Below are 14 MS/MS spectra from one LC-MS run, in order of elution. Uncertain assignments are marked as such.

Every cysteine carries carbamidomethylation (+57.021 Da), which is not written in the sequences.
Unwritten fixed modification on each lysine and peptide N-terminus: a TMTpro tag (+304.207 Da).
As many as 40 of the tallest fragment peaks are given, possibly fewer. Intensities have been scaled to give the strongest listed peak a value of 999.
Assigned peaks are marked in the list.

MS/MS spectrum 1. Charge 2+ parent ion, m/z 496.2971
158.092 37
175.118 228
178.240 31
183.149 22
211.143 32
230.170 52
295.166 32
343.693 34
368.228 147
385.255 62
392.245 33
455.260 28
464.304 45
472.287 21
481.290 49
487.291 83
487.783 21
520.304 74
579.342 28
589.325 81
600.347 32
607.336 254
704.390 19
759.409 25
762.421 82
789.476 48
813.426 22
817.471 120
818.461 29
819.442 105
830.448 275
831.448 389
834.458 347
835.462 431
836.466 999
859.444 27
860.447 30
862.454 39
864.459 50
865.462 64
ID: not identified

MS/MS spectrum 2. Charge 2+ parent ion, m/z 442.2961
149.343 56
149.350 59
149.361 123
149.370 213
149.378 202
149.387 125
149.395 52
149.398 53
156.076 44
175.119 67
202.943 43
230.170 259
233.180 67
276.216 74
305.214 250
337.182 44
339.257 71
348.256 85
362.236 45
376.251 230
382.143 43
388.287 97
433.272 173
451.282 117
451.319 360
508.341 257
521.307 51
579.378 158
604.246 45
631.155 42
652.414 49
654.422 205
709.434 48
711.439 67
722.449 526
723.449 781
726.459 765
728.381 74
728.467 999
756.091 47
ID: unknown

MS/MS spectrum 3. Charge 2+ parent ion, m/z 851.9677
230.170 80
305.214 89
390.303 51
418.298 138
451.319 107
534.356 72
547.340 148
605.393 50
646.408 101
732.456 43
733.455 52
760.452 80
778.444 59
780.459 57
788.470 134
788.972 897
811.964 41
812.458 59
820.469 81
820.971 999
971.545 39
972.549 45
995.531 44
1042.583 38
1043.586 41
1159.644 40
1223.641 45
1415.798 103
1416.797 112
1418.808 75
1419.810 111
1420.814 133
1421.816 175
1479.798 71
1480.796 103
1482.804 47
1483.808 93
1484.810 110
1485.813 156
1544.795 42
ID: no confident match

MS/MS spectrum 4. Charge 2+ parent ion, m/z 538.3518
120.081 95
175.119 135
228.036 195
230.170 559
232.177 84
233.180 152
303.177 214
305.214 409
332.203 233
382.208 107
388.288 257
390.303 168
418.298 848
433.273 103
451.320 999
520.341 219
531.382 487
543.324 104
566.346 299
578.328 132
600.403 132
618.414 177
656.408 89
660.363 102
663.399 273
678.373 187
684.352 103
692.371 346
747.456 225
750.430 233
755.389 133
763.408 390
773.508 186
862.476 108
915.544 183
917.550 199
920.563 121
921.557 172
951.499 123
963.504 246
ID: unassigned

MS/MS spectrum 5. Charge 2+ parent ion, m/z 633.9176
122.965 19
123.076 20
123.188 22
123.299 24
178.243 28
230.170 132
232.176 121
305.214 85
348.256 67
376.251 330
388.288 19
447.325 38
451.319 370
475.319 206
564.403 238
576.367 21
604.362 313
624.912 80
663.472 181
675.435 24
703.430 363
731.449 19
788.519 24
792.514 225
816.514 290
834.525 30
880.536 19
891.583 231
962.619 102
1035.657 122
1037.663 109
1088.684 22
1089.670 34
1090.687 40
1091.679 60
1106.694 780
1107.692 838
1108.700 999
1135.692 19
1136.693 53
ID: unassigned

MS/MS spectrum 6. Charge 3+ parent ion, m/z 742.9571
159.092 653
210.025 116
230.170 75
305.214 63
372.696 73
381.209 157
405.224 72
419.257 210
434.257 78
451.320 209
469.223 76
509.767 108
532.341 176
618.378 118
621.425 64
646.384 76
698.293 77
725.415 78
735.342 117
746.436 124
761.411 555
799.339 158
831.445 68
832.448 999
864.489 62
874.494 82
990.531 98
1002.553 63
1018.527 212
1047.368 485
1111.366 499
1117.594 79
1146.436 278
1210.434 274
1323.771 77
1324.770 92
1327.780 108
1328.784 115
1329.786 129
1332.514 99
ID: unassigned

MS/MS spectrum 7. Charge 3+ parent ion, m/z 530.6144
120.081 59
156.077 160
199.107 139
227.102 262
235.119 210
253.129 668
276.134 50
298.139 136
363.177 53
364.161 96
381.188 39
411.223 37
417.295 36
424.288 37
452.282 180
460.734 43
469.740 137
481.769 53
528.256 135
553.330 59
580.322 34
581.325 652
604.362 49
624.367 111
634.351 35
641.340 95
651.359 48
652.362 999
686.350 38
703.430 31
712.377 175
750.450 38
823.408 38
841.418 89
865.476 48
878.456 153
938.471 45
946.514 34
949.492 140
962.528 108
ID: unassigned

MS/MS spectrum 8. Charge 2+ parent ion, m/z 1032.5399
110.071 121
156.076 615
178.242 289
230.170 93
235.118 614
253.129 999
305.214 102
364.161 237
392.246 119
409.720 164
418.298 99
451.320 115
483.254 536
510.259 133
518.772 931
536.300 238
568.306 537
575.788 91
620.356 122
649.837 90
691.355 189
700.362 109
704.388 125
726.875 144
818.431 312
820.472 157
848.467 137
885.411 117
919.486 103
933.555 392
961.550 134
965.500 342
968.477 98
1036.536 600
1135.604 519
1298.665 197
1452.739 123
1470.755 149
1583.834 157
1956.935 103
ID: unidentified

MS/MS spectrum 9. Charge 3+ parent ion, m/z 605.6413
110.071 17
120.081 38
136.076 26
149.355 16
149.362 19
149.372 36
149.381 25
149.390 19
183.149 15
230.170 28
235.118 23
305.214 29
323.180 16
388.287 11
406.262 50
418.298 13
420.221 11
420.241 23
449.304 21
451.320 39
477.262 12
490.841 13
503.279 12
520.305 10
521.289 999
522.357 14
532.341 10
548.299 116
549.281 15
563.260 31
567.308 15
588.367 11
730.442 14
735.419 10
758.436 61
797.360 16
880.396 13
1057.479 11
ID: unassigned

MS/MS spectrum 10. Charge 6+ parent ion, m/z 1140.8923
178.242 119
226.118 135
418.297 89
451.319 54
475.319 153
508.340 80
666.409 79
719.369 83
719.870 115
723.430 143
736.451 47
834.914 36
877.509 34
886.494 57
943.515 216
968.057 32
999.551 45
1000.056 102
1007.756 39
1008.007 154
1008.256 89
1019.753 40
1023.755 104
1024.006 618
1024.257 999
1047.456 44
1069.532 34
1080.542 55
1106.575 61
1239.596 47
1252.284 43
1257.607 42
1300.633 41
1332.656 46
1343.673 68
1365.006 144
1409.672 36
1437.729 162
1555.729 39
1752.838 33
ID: unknown

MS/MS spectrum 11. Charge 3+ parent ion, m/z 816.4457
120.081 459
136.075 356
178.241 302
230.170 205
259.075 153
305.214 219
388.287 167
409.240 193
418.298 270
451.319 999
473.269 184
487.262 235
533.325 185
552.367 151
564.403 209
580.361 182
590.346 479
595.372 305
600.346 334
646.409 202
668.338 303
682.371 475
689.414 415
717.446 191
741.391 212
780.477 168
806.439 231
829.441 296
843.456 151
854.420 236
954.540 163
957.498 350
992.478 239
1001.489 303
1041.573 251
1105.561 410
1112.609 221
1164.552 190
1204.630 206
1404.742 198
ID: unassigned

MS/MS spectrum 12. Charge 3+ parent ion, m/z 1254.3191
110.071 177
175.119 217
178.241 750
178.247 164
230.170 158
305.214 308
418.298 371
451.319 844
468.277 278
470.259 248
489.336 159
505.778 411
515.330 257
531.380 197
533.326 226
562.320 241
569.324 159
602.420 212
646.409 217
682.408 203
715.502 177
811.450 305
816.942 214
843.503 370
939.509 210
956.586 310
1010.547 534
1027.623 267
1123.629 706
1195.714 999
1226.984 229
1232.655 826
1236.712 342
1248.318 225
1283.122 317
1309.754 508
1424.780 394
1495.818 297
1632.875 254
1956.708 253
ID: unidentified

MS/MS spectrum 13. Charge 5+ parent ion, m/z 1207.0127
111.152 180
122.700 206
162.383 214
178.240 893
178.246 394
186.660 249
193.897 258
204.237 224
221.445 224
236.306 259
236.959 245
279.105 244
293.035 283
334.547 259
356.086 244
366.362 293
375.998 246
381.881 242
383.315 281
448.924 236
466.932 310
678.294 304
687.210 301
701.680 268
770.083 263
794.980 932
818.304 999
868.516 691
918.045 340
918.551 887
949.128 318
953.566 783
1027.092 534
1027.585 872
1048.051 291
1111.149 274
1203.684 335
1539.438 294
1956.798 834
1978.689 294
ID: none found

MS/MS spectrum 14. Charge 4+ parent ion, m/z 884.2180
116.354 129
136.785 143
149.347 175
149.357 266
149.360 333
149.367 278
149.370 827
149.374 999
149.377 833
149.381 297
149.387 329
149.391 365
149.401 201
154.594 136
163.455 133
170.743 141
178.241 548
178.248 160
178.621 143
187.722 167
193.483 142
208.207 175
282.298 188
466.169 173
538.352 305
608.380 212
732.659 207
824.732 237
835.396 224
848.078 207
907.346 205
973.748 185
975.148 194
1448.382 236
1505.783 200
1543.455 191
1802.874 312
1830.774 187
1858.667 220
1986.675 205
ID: unassigned

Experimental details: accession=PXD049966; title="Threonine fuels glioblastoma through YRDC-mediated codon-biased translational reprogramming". The sample comes from Homo sapiens. Digest: trypsin. Recorded with HCD fragmentation (instrument: Orbitrap Fusion Lumos).